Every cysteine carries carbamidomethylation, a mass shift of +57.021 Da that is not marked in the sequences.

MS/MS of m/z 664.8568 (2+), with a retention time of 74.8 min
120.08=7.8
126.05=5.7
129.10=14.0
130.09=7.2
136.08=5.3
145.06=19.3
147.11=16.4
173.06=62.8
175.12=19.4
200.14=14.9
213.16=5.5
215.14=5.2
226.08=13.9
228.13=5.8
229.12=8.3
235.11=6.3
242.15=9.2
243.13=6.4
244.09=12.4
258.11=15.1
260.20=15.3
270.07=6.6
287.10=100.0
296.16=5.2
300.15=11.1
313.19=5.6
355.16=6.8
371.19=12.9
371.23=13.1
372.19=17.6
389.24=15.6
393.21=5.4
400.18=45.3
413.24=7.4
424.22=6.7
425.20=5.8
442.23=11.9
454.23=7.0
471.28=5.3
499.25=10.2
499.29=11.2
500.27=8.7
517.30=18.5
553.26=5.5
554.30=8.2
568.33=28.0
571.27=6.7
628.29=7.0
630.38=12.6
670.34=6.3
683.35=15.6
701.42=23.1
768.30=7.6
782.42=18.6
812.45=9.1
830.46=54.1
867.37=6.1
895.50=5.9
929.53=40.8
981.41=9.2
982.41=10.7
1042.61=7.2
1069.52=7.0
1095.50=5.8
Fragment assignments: y1 +K 147.11; y2 +L 260.20; y3 +E 389.24; y4 +Q 517.30; y5 +L 630.38; y6 +A 701.42; y7 +E 830.46; y8 +V 929.53; y9 +L 1042.61; b1 +(+43.01)-E 173.06; b2 +N 287.10; b3 +L 400.18; b4 +V 499.25; b5 +E 628.29; b9 1069.52; y1-H2O 129.10; y1-NH3 130.09; y3-H2O 371.23; y4-H2O 499.29; y4-NH3 500.27; y7-H2O 812.45; b2-NH3 270.07; a1 145.06; a3 372.19; int(NL-CO) 200.14; int(LV) 213.16; int(EL-CO) 215.14; int(NL) 228.13; int(VE) 229.12; int(LQ) 242.15; int(EL) 243.13; int(QE) 258.11; int(VEA) 300.15; int(ALQ) 313.19; int(LQE) 371.19; int(LVEA) 413.24; int(EALQ) 442.23
Interpretation: (+43.01)-ENLVEALQELK (near certain)
Formula: C57H97N15O21
Calculated mass: 1327.6983 Da
Precursor error: +0.5 ppm
Explained intensity: 73%
Bonds covered: 10 of 10
Taxon: Homo sapiens

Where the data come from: Taxon: Homo sapiens. Digestion: trypsin. Dissociation method: HCD.